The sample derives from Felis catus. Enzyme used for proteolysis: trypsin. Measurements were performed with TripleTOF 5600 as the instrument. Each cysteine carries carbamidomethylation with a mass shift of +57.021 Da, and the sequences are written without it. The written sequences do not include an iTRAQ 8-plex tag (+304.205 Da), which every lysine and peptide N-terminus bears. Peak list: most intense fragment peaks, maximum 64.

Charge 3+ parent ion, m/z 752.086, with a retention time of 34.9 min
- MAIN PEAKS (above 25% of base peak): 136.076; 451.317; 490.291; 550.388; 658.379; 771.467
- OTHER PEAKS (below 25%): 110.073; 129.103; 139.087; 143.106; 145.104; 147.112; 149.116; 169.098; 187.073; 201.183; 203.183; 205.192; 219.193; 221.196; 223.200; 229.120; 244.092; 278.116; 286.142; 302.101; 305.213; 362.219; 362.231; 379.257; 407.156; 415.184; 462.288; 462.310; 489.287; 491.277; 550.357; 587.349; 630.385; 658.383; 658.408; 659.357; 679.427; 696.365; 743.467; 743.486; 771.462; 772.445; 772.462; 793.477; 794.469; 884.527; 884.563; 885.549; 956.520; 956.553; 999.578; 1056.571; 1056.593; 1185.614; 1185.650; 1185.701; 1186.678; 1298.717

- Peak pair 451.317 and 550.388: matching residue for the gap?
  The gap comes to 99.071. The residue that fits is valine (V), residue mass 99.068.

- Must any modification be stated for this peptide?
  No reportable modification.

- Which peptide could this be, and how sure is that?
  GQPAIIDGELYNEVK
Confidence in the match: 0.99

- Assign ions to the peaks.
  136.076: imm(Y)
169.098: int(PA)
187.073: int(GE)
229.120: int(ID)
244.092: int(NE)
278.116: int(YN)
286.142: int(IDG)
305.213: whole tag
362.231: b1
407.156: int(YNE)
415.184: int(IDGE)
451.317: y1
490.291: b2
550.388: y2
587.349: b3
630.385: a4
658.383: b4
679.427: y3
743.467: a5
771.467: b5
793.477: y4
884.563: b6
956.520: y5
999.578: b7
1056.593: b8
1185.650: b9
1298.717: b10

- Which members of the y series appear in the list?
  y1, y2, y3, y4 and y5.

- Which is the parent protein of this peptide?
  Nuclear migration protein nudC (NUDC, A0ABI8A7A7), residues 214 to 228.